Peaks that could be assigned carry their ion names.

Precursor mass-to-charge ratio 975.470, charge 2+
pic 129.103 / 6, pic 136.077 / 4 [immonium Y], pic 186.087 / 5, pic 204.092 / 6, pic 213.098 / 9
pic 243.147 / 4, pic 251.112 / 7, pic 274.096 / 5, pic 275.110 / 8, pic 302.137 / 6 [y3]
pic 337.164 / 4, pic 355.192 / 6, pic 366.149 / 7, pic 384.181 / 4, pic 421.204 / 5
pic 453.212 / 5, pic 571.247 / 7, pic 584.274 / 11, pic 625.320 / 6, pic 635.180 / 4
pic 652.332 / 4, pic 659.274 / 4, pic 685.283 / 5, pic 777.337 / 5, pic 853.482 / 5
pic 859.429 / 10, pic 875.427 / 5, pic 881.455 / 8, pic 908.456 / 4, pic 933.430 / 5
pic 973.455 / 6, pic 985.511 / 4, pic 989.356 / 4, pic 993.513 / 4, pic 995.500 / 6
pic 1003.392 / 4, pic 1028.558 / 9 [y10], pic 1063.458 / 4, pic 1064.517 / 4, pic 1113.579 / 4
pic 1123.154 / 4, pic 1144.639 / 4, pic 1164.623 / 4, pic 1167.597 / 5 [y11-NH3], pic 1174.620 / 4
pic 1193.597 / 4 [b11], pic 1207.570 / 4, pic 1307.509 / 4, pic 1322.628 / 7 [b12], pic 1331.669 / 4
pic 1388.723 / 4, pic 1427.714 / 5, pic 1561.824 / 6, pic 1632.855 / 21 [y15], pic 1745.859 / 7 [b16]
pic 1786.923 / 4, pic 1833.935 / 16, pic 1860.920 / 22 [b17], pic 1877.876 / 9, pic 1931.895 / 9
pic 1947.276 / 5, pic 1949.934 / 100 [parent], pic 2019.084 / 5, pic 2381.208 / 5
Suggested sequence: DSDVGEYRAVTELGRPDA
Estimated probability: 0.90
Explained intensity: 38%; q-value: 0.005; From protein: HLA class II histocompatibility antigen, DR beta 5 chain (HLA-DRB5, Q30154); Organism: Homo sapiens; Observed mass: 1948.925 Da

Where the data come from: Source organism: Homo sapiens. Experimental condition: run type: fraction series; strain: IHW09100; material: HLA-homozygous B lymphoblastoid cells; medium: RPMI with 15% fetal bovine serum and sodium pyruvate; extract: HLA-DQ-bound peptides (SPVL3 antibody affinity eluate); fraction: RP-HPLC fraction 20. Take into account that no protease digestion was applied to these peptides. These spectra were measured on TripleTOF 5600.